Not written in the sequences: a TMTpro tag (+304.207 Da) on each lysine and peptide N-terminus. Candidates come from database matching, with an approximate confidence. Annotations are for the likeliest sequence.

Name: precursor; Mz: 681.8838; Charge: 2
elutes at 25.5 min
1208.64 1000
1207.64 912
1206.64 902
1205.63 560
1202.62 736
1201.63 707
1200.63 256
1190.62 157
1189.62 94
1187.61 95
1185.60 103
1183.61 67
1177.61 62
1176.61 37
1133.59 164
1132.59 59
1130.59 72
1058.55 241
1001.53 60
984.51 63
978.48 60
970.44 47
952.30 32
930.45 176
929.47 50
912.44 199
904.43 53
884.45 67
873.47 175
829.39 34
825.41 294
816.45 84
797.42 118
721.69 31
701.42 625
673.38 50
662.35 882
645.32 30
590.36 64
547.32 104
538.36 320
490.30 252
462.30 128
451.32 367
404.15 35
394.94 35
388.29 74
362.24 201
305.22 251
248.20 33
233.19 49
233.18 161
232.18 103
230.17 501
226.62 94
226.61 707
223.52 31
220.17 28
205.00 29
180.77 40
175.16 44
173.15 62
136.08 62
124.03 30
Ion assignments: 136.08 immonium Y, 305.22 whole tag, 362.24 b1, 451.32 y1, 462.30 a2, 490.30 b2, 538.36 y2, 547.32 b3, 645.32 b4-17, 662.35 b4, 701.42 y3, 797.42 a5, 816.45 y4, 825.41 b5, 873.47 y5, 884.45 a6, 912.44 b6, 984.51 y6-17, 1001.53 y6
Candidates, best first:
1. GQGDYSK | firm
Formula: C47[13C]14H97N11[15N]4O19 | Monoisotopic mass: 1361.7436 Da | Mass error: +6.9 ppm | Explained intensity: 33% | Cleavages seen: 6 of 6 | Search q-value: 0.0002 | Source protein: Neural cell adhesion molecule 2 (Ncam2, O35136) | Location: 576-582 | Species: Mus musculus | Precursor neutral mass: 1361.753 Da

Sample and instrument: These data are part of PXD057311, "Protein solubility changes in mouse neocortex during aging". The biological source of the sample is Mus musculus. Sample details: run type: fraction series; material: neocortex; fraction: basic pH fraction 64. Proteins were proteolysed with trypsin. MS instrument: Orbitrap Exploris 480 | fragmentation: HCD.